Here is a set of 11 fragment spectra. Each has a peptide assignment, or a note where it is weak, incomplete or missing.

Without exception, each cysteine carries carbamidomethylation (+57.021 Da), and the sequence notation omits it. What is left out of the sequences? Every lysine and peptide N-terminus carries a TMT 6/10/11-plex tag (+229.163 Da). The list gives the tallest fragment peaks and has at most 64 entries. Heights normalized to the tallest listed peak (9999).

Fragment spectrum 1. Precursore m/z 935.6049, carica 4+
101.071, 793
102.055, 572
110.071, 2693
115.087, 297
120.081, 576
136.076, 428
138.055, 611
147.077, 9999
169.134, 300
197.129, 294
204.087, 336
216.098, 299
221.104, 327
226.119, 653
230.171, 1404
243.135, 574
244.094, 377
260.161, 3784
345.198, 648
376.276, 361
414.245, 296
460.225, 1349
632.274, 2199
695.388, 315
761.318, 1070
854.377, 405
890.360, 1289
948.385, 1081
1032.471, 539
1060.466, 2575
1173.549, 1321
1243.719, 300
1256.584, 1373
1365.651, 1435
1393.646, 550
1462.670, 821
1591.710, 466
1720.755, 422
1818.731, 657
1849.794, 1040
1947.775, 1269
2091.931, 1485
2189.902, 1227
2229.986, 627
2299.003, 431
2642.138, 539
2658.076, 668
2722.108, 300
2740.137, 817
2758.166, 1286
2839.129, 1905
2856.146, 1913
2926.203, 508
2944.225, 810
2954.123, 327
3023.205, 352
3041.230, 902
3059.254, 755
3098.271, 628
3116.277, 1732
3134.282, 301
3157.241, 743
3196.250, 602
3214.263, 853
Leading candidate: no peptide assigned
Precursor neutral mass: 3738.390 Da

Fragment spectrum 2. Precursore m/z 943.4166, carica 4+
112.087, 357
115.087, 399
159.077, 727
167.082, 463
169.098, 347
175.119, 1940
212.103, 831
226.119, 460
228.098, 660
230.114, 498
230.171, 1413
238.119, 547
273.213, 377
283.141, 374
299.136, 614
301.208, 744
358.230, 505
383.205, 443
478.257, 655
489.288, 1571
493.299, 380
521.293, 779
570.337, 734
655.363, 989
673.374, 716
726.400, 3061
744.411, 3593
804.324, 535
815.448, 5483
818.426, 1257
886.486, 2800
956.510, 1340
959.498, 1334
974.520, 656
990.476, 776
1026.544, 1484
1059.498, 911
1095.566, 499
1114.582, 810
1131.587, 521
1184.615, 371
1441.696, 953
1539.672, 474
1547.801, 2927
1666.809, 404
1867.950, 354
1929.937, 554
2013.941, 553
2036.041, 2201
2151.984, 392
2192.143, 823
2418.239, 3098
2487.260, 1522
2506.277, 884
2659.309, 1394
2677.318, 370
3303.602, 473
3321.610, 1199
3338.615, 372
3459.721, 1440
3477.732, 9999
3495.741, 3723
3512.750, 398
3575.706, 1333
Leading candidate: AGYLS[+79.9663]DGDS[+79.9663]PERPAGPPS[+79.9663]PTSFRPYEVGPAAR, 85%; or none of these, 15%
Precursor neutral mass: 3769.637 Da
Peaks accounted for: 175.12 is y1+, 570.34 is y6+, 959.50 is y9+, 1547.80 is y14+, 301.21 is b1+, 358.23 is b2+, 521.29 is b3+, 1867.95 is y18-H3PO4+, 2036.04 is y20-H3PO4+, 2192.14 is y21-H3PO4+, 2418.24 is y23-H3PO4+, 818.43 is b6-H3PO4+, 990.48 is b8-H3PO4+, 1539.67 is b12-H3PO4+, 273.21 is a1+, 493.30 is a3+, 226.12 is PAG internal, 383.21 is PER internal, 112.09 is imm. R-NH3, 230.17 is intact tag

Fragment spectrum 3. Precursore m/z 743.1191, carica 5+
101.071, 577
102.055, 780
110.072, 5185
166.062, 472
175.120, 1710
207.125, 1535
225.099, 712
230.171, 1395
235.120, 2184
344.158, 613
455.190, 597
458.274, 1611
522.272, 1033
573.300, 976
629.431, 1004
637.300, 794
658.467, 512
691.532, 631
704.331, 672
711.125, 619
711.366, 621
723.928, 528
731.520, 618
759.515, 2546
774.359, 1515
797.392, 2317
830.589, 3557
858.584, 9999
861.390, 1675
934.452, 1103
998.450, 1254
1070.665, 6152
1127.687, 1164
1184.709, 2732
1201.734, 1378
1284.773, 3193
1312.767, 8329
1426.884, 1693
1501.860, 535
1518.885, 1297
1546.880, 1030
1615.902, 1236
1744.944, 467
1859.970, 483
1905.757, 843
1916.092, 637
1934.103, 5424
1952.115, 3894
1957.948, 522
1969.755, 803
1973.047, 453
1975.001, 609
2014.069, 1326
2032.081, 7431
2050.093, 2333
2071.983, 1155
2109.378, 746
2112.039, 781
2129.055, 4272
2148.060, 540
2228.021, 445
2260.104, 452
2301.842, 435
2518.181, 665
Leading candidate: AKTVPN[+0.9840]GGQPHS[+79.9663]EDDS[+79.9663]SEEEHSHDSM[+15.9949]IR, 90%
Precursor neutral mass: 3710.559 Da
Peaks accounted for: 175.12 is y1+, 522.27 is y4+, 637.30 is y5+, 774.36 is y6+, 861.39 is y7+, 998.45 is y8+, 658.47 is b2+, 759.52 is b3+, 858.58 is b4+, 1070.67 is b6+, 1127.69 is b7+, 1184.71 is b8+, 1312.77 is b9+, 1546.88 is b11+, 1957.95 is b14+, 458.27 is y4-CH4SO+, 573.30 is y5-CH4SO+, 797.39 is y7-CH4SO+, 934.45 is y8-CH4SO+, 2301.84 is y19-H3PO4+, 1615.90 is b12-H3PO4+, 1744.94 is b13-H3PO4+, 1859.97 is b14-H3PO4+, 1975.00 is b15-H3PO4+, 731.52 is a3+, 830.59 is a4+, 1284.77 is a9+, 1518.89 is a11+, 207.13 is PH-CO internal, 225.10 is HS internal, 235.12 is PH internal, 455.19 is PN[+0.9840]GGQ internal, 101.07 is imm. Q, 102.06 is imm. E, 110.07 is imm. H, 230.17 is intact tag

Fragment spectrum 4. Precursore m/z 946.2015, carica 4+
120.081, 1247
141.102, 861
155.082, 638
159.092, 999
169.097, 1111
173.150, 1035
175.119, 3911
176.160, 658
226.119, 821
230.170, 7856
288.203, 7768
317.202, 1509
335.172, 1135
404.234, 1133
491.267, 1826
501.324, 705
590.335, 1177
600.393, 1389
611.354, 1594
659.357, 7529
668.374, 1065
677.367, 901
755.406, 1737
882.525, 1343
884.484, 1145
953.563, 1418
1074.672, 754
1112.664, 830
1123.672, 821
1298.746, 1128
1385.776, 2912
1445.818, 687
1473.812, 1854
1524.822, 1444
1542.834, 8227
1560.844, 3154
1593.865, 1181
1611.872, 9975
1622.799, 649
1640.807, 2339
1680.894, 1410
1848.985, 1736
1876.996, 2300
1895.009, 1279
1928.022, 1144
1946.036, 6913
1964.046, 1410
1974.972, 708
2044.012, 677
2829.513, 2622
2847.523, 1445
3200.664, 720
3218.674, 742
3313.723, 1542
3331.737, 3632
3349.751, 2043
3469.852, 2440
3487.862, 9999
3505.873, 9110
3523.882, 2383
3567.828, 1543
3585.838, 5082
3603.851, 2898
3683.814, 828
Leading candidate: SSSVS[+79.9663]PSSWKS[+79.9663]PPAS[+79.9663]PESWKSGPPELR, 40%; or SSSVSPS[+79.9663]SWKS[+79.9663]PPAS[+79.9663]PESWKSGPPELR, 30%; or SSSVSPSS[+79.9663]WKS[+79.9663]PPAS[+79.9663]PESWKSGPPELR, 25%
The peaks do not settle the modification site.
Precursor neutral mass: 3780.777 Da
Peaks accounted for (top candidate): 175.12 is y1+, 288.20 is y2+, 611.35 is y5+, 668.37 is y6+, 755.41 is y7+, 1112.66 is y8+, 1298.75 is y9+, 1385.78 is y10+, 1611.87 is y12+, 2044.01 is y16+, 317.20 is b1+, 404.23 is b2+, 491.27 is b3+, 590.34 is b4+, 1593.87 is y12-H2O+, 1680.89 is y13-H3PO4+, 1848.99 is y15-H3PO4+, 1946.04 is y16-H3PO4+, 659.36 is b5-H3PO4+, 1473.81 is b10-H3PO4+, 1640.81 is b11-H3PO4+, 159.09 is imm. W, 230.17 is intact tag

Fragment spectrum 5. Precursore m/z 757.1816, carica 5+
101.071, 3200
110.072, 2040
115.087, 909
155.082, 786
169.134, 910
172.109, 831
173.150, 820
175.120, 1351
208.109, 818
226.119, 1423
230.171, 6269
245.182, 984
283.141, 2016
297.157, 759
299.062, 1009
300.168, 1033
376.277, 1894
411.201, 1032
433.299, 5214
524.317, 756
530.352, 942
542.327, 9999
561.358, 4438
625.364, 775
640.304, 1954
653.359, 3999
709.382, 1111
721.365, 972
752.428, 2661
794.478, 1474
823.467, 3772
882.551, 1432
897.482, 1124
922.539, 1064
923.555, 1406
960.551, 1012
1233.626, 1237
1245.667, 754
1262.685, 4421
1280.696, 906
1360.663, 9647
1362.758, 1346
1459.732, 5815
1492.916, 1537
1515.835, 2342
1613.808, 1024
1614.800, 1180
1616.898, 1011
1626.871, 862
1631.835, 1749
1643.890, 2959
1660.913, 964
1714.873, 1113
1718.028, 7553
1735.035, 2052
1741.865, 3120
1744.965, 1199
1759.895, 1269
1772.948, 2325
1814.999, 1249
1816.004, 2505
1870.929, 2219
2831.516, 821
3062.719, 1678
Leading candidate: RSS[+79.9663]PSARPPDVPGQQPQAAKS[+79.9663]PS[+79.9663]PVQGK, 70%; or RS[+79.9663]SPSARPPDVPGQQPQAAKS[+79.9663]PS[+79.9663]PVQGK, 20%; or none of these, 10%
The peaks do not settle the modification site.
Precursor neutral mass: 3780.872 Da
Peaks accounted for (top candidate): 376.28 is y1+, 433.30 is y2+, 561.36 is y3+, 640.30 is b3+, 1360.66 is b10+, 1459.73 is b11+, 1613.81 is b13+, 1741.87 is b14+, 923.56 is y7-H3PO4+, 1815.00 is y13-H3PO4+, 542.33 is b3-H3PO4+, 1262.69 is b10-H3PO4+, 721.37 is b11-H2O++, 1515.84 is b13-H3PO4+, 1643.89 is b14-H3PO4+, 155.08 is PG internal, 226.12 is QP internal, 283.14 is PGQ internal, 297.16 is PQA internal, 411.20 is PGQQ internal, 101.07 is imm. Q, 230.17 is intact tag, 1614.80 is b13+ 13C, 1816.00 is y13-H3PO4+ 13C

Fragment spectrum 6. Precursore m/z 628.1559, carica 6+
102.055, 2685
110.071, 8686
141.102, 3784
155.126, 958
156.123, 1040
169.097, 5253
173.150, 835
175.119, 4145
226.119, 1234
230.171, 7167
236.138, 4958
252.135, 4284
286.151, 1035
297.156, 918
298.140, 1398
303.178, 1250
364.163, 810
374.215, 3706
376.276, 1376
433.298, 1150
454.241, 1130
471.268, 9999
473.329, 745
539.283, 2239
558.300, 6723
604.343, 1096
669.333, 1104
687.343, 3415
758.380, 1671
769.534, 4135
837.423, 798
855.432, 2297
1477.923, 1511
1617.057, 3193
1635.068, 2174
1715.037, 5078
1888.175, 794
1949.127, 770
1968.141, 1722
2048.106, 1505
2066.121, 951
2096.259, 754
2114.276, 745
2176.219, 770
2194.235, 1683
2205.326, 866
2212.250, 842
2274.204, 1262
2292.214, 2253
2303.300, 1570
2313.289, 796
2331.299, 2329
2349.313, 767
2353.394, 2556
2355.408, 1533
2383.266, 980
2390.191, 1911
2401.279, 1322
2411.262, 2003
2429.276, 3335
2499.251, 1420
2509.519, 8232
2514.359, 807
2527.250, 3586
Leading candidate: LKS[+79.9663]PKRPAS[+79.9663]PSS[+79.9663]PEHLPATPAESPAQR, 40%; or LKS[+79.9663]PKRPASPS[+79.9663]S[+79.9663]PEHLPATPAESPAQR, 30%; or LKS[+79.9663]PKRPAS[+79.9663]PS[+79.9663]SPEHLPATPAESPAQR, 20%; or none of these, 10%
The peaks do not settle the modification site.
Precursor neutral mass: 3762.892 Da
Peaks accounted for (top candidate): 175.12 is y1+, 303.18 is y2+, 374.22 is y3+, 471.27 is y4+, 236.14 is y4++, 558.30 is y5+, 687.34 is y6+, 758.38 is y7+, 855.43 is y8+, 1477.92 is b6+, 2390.19 is b14+, 2527.25 is b15+, 286.15 is y2-NH3+, 454.24 is y4-NH3+, 669.33 is y6-H2O+, 837.42 is y8-H2O+, 769.53 is b3-H3PO4+, 1715.04 is b9-H3PO4+, 2066.12 is b12-H3PO4+, 2292.21 is b14-H3PO4+, 2429.28 is b15-H3PO4+, 2499.25 is a15+, 141.10 is PA-CO internal, 169.10 is PA internal, 297.16 is PAQ internal, 298.14 is PAE internal, 364.16 is PEH internal, 102.06 is imm. E, 110.07 is imm. H, 230.17 is intact tag

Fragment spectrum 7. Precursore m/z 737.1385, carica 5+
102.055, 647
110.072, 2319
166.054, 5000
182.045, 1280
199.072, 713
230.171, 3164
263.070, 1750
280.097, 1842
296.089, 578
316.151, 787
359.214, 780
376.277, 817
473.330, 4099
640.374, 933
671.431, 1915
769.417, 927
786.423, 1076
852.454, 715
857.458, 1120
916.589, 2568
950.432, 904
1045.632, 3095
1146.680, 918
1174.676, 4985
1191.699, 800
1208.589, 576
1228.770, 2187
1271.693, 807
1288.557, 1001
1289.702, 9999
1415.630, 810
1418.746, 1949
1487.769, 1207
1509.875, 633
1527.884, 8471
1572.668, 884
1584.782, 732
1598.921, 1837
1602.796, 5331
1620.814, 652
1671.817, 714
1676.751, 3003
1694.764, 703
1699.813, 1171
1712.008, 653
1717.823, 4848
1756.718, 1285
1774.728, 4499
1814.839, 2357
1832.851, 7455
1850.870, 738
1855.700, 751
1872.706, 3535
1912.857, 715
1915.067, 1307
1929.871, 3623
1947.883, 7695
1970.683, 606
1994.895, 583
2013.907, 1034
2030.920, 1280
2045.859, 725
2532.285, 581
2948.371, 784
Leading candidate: QRGS[+79.9663]ET[+79.9663]GS[+79.9663]ETHESDLAPSDKEAPTPK, 35%; or QRGS[+79.9663]ET[+79.9663]GSET[+79.9663]HESDLAPSDKEAPTPK, 20%; or QRGS[+79.9663]ETGS[+79.9663]ET[+79.9663]HESDLAPSDKEAPTPK, 10%; or none of these, 35%
The peaks do not settle the modification site.
Precursor neutral mass: 3680.656 Da
Peaks accounted for (top candidate): 376.28 is y1+, 473.33 is y2+, 671.43 is y4+, 1228.77 is y7+, 1527.88 is y10+, 1598.92 is y11+, 1712.01 is y12+, 1970.68 is b14+, 1509.88 is y10-H2O+, 640.37 is b4-H3PO4+, 769.42 is b5-H3PO4+, 950.43 is b6-H3PO4+, 1872.71 is b14-H3PO4+, 316.15 is SDL internal, 786.42 is PSDKE internal, 857.46 is PSDKEA internal, 102.06 is imm. E, 110.07 is imm. H, 230.17 is intact tag

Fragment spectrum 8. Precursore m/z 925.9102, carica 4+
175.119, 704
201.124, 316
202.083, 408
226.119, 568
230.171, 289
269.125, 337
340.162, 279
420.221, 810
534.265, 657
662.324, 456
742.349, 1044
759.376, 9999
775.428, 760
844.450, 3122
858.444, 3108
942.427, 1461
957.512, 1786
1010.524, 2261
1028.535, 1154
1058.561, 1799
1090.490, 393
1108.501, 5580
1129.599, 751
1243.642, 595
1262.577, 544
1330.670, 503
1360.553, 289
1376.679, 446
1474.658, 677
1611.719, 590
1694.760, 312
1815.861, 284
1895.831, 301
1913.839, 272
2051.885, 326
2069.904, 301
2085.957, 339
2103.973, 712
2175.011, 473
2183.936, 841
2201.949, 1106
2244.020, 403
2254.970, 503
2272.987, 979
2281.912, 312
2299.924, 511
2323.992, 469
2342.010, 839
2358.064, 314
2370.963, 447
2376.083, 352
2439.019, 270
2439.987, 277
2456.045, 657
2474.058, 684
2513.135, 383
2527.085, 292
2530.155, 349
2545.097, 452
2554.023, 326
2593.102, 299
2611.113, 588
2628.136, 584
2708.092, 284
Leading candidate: SSSQRS[+79.9663]PSPGPNHTSNS[+79.9663]SN[+0.9840]ASNATVVPQNSSAR, 35%; or SSSQRS[+79.9663]PSPGPN[+0.9840]HTSNS[+79.9663]SNASNATVVPQNSSAR, 30%; or SSSQRS[+79.9663]PSPGPNHTSN[+0.9840]S[+79.9663]SNASNATVVPQNSSAR, 25%
Precursor neutral mass: 3699.612 Da
Peaks accounted for (top candidate): 175.12 is y1+, 420.22 is y4+, 534.27 is y5+, 662.32 is y6+, 759.38 is y7+, 858.44 is y8+, 957.51 is y9+, 1058.56 is y10+, 1129.60 is y11+, 1243.64 is y12+, 1330.67 is y13+, 2323.99 is y22+, 775.43 is b5+, 942.43 is b6+, 2299.92 is b19+, 2370.96 is b20+, 742.35 is y7-NH3+, 844.45 is b6-H3PO4+, 1028.54 is b8-H3PO4+, 1108.50 is b8-H2O+, 1262.58 is b10-H2O+, 1474.66 is b12-NH3+, 1611.72 is b13-NH3+, 1913.84 is b16-NH3+, 2201.95 is b19-H3PO4+, 2281.91 is b19-H2O+, 2272.99 is b20-H3PO4+, 2439.99 is b21-H2O+, 2474.06 is b22-H3PO4+, 2554.02 is b22-H2O+, 2545.10 is b23-H3PO4+, 201.12 is TV internal, 202.08 is SN internal, 226.12 is PQ internal, 269.13 is GPN internal, 340.16 is PQN internal, 230.17 is intact tag

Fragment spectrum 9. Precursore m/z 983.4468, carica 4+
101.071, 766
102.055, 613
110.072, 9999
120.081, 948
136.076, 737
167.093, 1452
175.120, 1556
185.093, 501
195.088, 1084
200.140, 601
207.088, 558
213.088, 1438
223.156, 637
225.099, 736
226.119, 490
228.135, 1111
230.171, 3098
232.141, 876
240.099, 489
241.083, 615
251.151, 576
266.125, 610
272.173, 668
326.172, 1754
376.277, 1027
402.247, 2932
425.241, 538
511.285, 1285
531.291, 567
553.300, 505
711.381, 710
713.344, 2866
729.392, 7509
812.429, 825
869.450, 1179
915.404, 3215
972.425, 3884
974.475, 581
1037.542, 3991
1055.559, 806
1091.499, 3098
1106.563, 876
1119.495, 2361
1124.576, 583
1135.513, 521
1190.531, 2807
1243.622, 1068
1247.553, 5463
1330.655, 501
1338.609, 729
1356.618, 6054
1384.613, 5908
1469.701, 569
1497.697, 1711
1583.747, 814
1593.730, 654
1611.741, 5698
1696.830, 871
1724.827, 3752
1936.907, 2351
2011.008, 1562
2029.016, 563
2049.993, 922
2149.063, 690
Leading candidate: SGHSDSN[+0.9840]GFAGHINLPDLVQQS[+79.9663]HS[+79.9663]PAGTPTEGLGR, 90%
Precursor neutral mass: 3929.758 Da
Peaks accounted for: 175.12 is y1+, 232.14 is y2+, 402.25 is y4+, 531.29 is y5+, 729.39 is y7+, 1055.56 is y11+, 511.29 is b3+, 713.34 is b5+, 915.40 is b7+, 972.43 is b8+, 1119.50 is b9+, 1190.53 is b10+, 1247.55 is b11+, 1384.61 is b12+, 1497.70 is b13+, 1611.74 is b14+, 1724.83 is b15+, 1936.91 is b17+, 2049.99 is b18+, 2149.06 is b19+, 711.38 is y7-H2O+, 812.43 is y8-H2O+, 869.45 is y9-H2O+, 1037.54 is y11-H2O+, 1124.58 is y12-H3PO4+, 1593.73 is b14-H2O+, 1091.50 is a9+, 1356.62 is a12+, 1469.70 is a13+, 1583.75 is a14+, 1696.83 is a15+, 167.09 is GH-CO internal, 185.09 is PD-CO internal, 195.09 is GH internal, 200.14 is IN-CO internal, 207.09 is HS-H2O internal, 213.09 is PD internal, 223.16 is HI-CO internal, 225.10 is HS internal, 226.12 is PAG internal, 228.14 is IN internal, 251.15 is HI internal, 266.13 is AGH internal, 326.17 is LPD internal, 425.24 is PDLV internal, 553.30 is PDLVQ internal, 101.07 is imm. Q, 102.06 is imm. E, 110.07 is imm. H, 120.08 is imm. F, 230.17 is intact tag

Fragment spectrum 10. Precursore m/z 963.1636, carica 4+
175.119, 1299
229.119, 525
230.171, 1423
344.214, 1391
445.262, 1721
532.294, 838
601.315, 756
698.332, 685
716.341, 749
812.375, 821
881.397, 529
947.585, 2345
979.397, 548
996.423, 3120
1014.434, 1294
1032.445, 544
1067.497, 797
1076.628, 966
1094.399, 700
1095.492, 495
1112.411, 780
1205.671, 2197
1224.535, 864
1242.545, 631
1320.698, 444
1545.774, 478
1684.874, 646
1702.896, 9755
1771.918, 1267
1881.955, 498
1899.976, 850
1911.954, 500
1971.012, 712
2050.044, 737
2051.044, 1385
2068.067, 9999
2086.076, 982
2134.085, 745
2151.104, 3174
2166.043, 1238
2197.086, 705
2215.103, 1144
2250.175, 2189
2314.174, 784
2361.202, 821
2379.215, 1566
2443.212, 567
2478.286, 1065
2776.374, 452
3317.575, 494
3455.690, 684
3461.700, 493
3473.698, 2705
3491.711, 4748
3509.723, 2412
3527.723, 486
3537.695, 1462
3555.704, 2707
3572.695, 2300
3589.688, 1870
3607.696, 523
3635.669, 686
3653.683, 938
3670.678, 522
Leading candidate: NTSS[+79.9663]DNS[+79.9663]DVEVM[+15.9949]PAQS[+79.9663]PREDEESSIQKR, 90%
Precursor neutral mass: 3848.625 Da
Peaks accounted for: 175.12 is y1+, 947.59 is y6+, 1076.63 is y7+, 1205.67 is y8+, 1320.70 is y9+, 1702.90 is y12+, 2166.04 is y16+, 344.21 is b1+, 445.26 is b2+, 532.29 is b3+, 1684.87 is y12-H2O+, 1771.92 is y13-H3PO4+, 1899.98 is y14-H3PO4+, 1971.01 is y15-H3PO4+, 2068.07 is y16-H3PO4+, 2215.10 is y17-H3PO4+, 2314.17 is y18-H3PO4+, 2443.21 is y19-H3PO4+, 601.32 is b4-H3PO4+, 716.34 is b5-H3PO4+, 1112.41 is b8-H3PO4+, 229.12 is VE internal, 230.17 is intact tag

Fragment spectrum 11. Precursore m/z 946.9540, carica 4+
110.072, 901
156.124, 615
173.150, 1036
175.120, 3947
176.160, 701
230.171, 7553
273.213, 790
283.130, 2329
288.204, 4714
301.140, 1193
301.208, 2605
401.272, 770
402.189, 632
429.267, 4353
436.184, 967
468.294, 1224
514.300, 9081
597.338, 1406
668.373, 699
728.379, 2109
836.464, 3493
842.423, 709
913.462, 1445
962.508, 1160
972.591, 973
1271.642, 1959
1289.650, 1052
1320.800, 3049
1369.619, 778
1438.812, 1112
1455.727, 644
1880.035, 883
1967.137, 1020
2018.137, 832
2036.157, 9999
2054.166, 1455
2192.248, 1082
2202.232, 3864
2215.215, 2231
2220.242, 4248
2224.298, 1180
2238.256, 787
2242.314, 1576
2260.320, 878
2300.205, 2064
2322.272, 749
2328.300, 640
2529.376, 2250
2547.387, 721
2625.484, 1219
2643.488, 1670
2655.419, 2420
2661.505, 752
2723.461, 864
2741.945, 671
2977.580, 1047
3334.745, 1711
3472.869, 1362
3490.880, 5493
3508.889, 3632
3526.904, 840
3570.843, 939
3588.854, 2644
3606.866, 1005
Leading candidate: AQPSDNAPAKGNKSPS[+79.9663]PPDGS[+79.9663]PAAT[+79.9663]PEIR, 70%; or AQPSDNAPAKGNKS[+79.9663]PSPPDGS[+79.9663]PAAT[+79.9663]PEIR, 15%; or AQPSDNAPAKGNKS[+79.9663]PS[+79.9663]PPDGSPAAT[+79.9663]PEIR, 10%
The peaks do not settle the modification site.
Precursor neutral mass: 3783.787 Da
Peaks accounted for (top candidate): 175.12 is y1+, 288.20 is y2+, 514.30 is y4+, 301.21 is b1+, 429.27 is b2+, 728.38 is b5+, 842.42 is b6+, 913.46 is b7+, 1438.81 is b10+, 1967.14 is b13+, 2054.17 is b14+, 597.34 is y5-H3PO4+, 668.37 is y6-H3PO4+, 836.46 is y8-H3PO4+, 1369.62 is y13-H3PO4+, 2036.16 is b14-H2O+, 2220.24 is b16-H3PO4+, 2300.21 is b16-H2O+, 2529.38 is b19-H3PO4+, 273.21 is a1+, 401.27 is a2+, 230.17 is intact tag

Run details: Species: Homo sapiens. Protein cleavage by trypsin. The instrument in this experiment was Q Exactive HF-X. Multiply charged fragments may be listed at their singly charged m/z, since the data were charge-deconvoluted.